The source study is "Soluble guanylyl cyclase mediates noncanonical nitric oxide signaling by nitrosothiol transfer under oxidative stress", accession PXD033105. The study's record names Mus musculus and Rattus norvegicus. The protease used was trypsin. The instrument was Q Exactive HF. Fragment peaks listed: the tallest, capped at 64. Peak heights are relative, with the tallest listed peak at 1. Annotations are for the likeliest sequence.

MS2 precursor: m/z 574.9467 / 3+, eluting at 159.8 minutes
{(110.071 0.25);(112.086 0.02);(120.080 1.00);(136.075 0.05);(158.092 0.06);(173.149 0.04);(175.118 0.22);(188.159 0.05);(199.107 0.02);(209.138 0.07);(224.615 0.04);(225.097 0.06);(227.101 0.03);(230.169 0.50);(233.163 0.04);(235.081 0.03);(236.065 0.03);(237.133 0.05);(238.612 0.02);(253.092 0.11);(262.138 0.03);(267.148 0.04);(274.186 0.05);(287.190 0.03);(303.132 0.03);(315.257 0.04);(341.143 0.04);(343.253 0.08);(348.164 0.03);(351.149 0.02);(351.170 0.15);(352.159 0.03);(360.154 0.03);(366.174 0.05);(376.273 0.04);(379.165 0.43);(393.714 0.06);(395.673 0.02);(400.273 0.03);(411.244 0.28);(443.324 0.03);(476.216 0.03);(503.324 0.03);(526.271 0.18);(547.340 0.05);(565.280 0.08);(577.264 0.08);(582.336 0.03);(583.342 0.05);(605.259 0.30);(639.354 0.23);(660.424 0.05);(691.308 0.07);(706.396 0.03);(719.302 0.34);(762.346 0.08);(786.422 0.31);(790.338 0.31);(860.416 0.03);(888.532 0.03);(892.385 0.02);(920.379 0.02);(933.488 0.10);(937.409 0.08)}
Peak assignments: y1 (175.118) | y2 (274.186) | y3 (411.244) | y4 (526.271) | y5 (639.354) | y6 (786.422) | y6++ (393.714) | y7 (933.488) | b1 (379.165) | b2 (476.216) | b3 (605.259) | b4 (719.302) | b5 (790.338) | b6 (937.409) | y1-NH3 (158.092) | b6-NH3 (920.379) | a1 (351.170) | a3 (577.264) | a4 (691.308) | a5 (762.346) | internal PE-CO (199.107) | internal HV-CO (209.138) | internal DH-CO (225.097) | internal PE (227.101) | internal HV (237.133) | internal DH (253.092) | internal PEN (341.143) | internal DHV (352.159) | internal LDH (366.174) | immonium H (110.071) | immonium R-NH3 (112.086) | immonium F (120.080) | whole tag (230.169)
Assignment: [TMT6plex]-C[Methylthio]PENAFFLDHVR - very strong
Modified residues: a TMT 6/10/11-plex tag on the N-terminus and methylthio (MMTS) blocking on C1; Theoretical neutral mass: 1721.8221 Da; Precursor error: -2.2 ppm; Intensity explained: 83%; Bonds covered: 11 of 11